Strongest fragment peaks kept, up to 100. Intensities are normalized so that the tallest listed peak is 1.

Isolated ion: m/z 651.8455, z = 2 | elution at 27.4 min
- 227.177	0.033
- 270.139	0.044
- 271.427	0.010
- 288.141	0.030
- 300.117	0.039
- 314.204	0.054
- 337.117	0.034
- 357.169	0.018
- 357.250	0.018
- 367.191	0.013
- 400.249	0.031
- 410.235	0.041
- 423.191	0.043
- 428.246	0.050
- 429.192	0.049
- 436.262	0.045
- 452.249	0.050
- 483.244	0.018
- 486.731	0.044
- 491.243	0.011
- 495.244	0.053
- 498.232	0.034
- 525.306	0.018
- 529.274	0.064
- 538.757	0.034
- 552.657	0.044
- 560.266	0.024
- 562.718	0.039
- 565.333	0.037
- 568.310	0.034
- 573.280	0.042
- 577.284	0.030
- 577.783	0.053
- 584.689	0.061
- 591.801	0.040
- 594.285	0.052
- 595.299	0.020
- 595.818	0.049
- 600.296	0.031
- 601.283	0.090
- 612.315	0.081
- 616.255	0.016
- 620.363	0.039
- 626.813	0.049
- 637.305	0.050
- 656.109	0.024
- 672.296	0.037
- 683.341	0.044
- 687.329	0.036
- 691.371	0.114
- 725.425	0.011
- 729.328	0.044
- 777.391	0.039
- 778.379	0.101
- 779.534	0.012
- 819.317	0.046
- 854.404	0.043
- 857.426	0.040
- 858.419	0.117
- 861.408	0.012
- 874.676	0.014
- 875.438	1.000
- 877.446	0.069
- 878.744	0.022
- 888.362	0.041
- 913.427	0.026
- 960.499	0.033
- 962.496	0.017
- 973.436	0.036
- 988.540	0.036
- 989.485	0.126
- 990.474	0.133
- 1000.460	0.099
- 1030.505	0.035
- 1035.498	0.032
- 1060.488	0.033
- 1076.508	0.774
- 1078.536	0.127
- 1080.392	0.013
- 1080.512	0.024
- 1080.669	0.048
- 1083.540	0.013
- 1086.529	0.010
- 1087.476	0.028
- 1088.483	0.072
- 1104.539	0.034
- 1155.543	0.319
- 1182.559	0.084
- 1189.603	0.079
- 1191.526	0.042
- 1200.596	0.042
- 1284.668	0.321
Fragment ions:
491.243: y4
691.371: y6 +LS
778.379: y7 +S
875.438: y8 +P
989.485: y9 +N
495.244: y9^2
1076.508: y10 +S
538.757: y10^2
1189.603: y11 +L
595.299: y11^2
227.177: b2 +IL
314.204: b3 +S
428.246: b4 +N
525.306: b5 +P
725.425: b7 +SL
560.266: y5-H2O
857.426: y8-H2O
858.419: y8-NH3
486.731: y9-NH3^2
410.235: b4-H2O
400.249: a4
Top candidate: ILSNPSLSSEQK (99%)
PTMs: none; Formula: C55H95N15O21; Calculated monoisotopic mass: 1301.6827 Da; Precursor error: -4.8 ppm; Share of listed intensity explained: 44%; Backbone bonds with an ion: 8 of 11; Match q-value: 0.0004; Neutral mass: 1301.676 Da; Order taken from the database: S9-K12

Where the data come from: Cleaved with trypsin. Data acquired on timsTOF Pro.